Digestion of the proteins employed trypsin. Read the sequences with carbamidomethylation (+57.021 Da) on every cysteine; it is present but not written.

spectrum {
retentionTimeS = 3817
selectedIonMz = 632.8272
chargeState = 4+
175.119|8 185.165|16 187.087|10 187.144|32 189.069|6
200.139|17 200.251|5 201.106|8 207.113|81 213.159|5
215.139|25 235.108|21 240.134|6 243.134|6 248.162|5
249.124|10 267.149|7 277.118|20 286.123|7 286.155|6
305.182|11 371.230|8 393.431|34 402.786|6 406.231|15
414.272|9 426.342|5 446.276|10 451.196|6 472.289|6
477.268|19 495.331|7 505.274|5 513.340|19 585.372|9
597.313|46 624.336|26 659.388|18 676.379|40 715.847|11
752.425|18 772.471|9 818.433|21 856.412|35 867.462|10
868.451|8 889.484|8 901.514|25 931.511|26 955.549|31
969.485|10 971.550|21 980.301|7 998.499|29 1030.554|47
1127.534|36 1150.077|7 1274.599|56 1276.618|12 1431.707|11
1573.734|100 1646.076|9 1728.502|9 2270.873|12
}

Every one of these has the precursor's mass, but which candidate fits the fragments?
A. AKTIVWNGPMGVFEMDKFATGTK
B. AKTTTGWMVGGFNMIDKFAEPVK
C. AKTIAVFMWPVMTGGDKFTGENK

Candidate A.

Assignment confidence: 0.90
Annotated peaks: 248.162 y(2) +TK, 305.182 y(3) +G, 406.231 y(4) +T, 477.268 y(5) +A, 624.336 y(6) +F, 752.425 y(7) +K, 867.462 y(8) +D, 998.499 y(9) +M, 1127.534 y(10) +E, 1274.599 y(11) +F, 715.847 y(13)++ +GV, 200.139 b(2) +AK, 414.272 b(4) +TI, 513.340 b(5) +V, 495.331 b(5)-H2O, 286.123 internal-GPM